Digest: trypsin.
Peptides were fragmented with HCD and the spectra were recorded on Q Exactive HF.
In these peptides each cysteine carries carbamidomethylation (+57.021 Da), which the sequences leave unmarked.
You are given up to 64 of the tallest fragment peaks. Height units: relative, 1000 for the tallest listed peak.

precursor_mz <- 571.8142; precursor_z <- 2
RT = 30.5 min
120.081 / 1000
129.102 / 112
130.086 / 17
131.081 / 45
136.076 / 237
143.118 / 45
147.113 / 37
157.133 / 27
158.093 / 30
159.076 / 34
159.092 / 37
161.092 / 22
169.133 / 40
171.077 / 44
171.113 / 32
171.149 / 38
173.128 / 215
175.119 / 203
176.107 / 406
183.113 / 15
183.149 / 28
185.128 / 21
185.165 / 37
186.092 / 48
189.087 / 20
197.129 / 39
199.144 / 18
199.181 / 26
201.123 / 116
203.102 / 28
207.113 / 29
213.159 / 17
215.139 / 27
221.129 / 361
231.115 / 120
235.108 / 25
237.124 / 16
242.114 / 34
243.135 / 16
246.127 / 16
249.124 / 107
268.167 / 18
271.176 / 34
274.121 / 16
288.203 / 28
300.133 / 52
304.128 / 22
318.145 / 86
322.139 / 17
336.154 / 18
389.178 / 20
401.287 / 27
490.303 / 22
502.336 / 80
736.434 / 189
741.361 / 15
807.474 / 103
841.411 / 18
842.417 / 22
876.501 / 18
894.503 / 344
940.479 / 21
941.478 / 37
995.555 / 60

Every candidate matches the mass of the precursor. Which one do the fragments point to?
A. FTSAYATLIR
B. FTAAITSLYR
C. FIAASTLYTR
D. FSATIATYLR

FTSAYATLIR, option A. Matched b and y ion counts: 10 for A, 4 for B, 2 for C and 5 for D.

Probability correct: 99%
Fragment assignments: 120.08 [immonium F], 131.08 [internal-SA-CO], 136.08 [immonium Y], 158.09 [y1-NH3], 159.08 [internal-SA], 161.09 [internal-TS-CO], 171.08 [internal-TS-H2O], 175.12 [y1], 189.09 [internal-TS], 197.13 [internal-TL-H2O], 207.11 [internal-AY-CO], 215.14 [internal-TL], 221.13 [a2], 231.12 [b2-H2O], 235.11 [internal-AY], 249.12 [b2], 271.18 [y2-NH3], 288.20 [y2], 304.13 [internal-SAY-H2O], 318.15 [b3-H2O], 322.14 [internal-SAY], 336.15 [b3], 389.18 [b4-H2O], 401.29 [y3], 502.34 [y4], 736.43 [y6], 807.47 [y7], 876.50 [y8-H2O], 894.50 [y8], 995.56 [y9]